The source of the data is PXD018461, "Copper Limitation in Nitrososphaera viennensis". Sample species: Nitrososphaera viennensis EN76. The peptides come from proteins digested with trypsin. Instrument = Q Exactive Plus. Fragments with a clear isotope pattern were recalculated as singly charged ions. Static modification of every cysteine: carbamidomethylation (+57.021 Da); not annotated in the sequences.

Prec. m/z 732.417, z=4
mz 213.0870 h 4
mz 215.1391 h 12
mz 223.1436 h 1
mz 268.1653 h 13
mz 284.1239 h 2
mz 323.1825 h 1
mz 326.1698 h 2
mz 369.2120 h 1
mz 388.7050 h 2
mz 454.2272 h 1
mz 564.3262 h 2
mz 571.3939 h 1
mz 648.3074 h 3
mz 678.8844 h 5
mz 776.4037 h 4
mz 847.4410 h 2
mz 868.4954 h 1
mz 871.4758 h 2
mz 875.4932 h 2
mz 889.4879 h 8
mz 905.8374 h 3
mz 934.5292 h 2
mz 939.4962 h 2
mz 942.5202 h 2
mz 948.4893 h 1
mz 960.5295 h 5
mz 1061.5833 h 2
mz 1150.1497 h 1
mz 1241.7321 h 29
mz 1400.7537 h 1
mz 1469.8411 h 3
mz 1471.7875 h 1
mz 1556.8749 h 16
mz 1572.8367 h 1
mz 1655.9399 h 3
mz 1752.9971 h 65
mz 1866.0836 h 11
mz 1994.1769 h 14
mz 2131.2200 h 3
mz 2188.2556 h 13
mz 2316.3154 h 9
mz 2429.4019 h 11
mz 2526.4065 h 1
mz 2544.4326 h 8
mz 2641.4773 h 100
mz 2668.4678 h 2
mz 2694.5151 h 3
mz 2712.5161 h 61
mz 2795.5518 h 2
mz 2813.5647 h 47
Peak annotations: y5 571.39, y12 1241.73, y13++ 678.88, y14 1469.84, y15 1556.87, y16 1655.94, y17 1753.00, y18 1866.08, y19 1994.18, y20 2131.22, y21 2188.26, y22 2316.32, y23 2429.40, y24 2544.43, y25 2641.48, y26 2712.52, y27 2813.56, b2 215.14, b10 1061.58, y17-NH3++ 868.50, y22-NH3++ 1150.15, y24-H2O 2526.41, y26-H2O 2694.52, y27-H2O 2795.55, b3-H2O 268.17, int. PD 213.09, int. APD 284.12, int. GHK 323.18, int. PDI 326.17, int. PDIQ 454.23, int. PDIQGH 648.31
Proposed peptide: ITAPDIQGHKIPVSLDGGRITGEIVIAR, 0.99
Mods: none
Theoretical neutral mass: 2925.6400 Da
Matched intensity: 91%
Cleavages seen: 17 of 27
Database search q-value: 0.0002
From protein: Uncharacterized protein (NVIE_005330, A0A060HDC1)
Organism: Nitrososphaera viennensis
Order not fixed by the main ion series: G17-E23, I24-R28